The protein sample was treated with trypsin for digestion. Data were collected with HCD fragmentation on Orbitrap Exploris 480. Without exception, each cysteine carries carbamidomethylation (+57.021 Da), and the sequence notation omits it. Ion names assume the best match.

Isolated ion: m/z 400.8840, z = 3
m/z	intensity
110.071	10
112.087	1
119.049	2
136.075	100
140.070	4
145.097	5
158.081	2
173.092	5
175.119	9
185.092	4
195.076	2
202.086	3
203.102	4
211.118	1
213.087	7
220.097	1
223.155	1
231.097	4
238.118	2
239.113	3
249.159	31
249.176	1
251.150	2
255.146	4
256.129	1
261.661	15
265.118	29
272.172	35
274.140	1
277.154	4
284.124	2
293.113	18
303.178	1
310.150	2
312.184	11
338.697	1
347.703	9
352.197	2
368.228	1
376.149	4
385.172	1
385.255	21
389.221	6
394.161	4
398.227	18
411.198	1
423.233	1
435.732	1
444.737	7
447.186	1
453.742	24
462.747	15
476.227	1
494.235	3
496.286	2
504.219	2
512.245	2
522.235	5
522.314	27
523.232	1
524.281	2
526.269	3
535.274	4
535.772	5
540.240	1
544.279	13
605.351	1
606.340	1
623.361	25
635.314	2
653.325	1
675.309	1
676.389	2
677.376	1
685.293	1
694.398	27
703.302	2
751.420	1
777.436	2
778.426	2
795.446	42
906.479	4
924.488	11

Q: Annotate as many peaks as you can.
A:
y1: 175.119
y2: 272.172
y3: 385.255
y4: 522.314
y4^2+: 261.661
y5: 623.361
y5^2+: 312.184
y6: 694.398
y6^2+: 347.703
y7: 795.446
y7^2+: 398.227
y8: 924.488
y8^2+: 462.747
y9^2+: 544.279
b2: 277.154
y2-NH3: 255.146
y3-NH3: 368.228
y5-H2O: 605.351
y5-NH3: 606.340
y5-H2O^2+: 303.178
y6-H2O: 676.389
y6-NH3: 677.376
y6-H2O^2+: 338.697
y7-H2O: 777.436
y7-NH3: 778.426
y7-H2O^2+: 389.221
y8-H2O: 906.479
y8-H2O^2+: 453.742
y9-H2O^2+: 535.274
a2: 249.159
int. TA-CO: 145.097
int. TA: 173.092
int. ET-CO: 203.102
int. TH-CO: 211.118
int. ET-H2O: 213.087
int. HL-CO: 223.155
int. ET: 231.097
int. TH: 239.113
int. HL: 251.150
int. TAT-H2O: 256.129
int. YE-CO: 265.118
int. TAT: 274.140
int. YE: 293.113
int. ATH: 310.150
int. THL: 352.197
int. YET-H2O: 376.149
int. YET: 394.161
int. TATH: 411.198
int. ATHL: 423.233
H immonium: 110.071
R-NH3 immonium: 112.087
Y immonium: 136.075
y9-H2O^2+ iso1: 535.772

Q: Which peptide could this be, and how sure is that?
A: IYETATHLPR
Confidence: confident
Next best: none close

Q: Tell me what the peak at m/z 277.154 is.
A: m/z 277.154 is labelled b2, which refers to the first 2 residues (IY), charge 1+.